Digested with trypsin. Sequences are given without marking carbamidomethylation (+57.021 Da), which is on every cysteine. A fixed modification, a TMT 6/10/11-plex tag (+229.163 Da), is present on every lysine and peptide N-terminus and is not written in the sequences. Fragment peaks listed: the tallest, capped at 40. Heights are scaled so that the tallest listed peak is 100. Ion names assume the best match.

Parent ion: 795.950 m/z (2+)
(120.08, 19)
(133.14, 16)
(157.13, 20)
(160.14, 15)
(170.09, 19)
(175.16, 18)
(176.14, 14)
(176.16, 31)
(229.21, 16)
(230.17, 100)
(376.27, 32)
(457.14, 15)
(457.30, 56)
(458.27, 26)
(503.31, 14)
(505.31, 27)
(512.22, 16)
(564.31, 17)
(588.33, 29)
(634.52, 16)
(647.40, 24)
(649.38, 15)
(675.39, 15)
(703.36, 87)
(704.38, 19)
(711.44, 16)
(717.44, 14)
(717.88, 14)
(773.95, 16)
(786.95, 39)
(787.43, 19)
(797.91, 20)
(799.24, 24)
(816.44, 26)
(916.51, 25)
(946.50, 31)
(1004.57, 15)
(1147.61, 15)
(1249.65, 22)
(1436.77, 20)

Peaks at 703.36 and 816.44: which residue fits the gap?
A residue mass of 113.08, that of leucine or isoleucine (L/I), matches the observed gap of 113.08.

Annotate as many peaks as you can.
tag ion 230.17 | y1+ 376.27 | b2+ 457.30 | y2+ 505.31 | b3+ 588.33 | y4+ 647.40 | b4+ 703.36 | prec-H2O++ 786.95 | prec-NH3++ 787.43 | b5+ 816.44

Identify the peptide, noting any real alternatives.
LNMDLQAAEK
Match confidence: 99%

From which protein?
Eukaryotic translation initiation factor 3 subunit E (HaLaN_01495, A0A699Y9C8, Haematococcus lacustris), residues 305 to 314.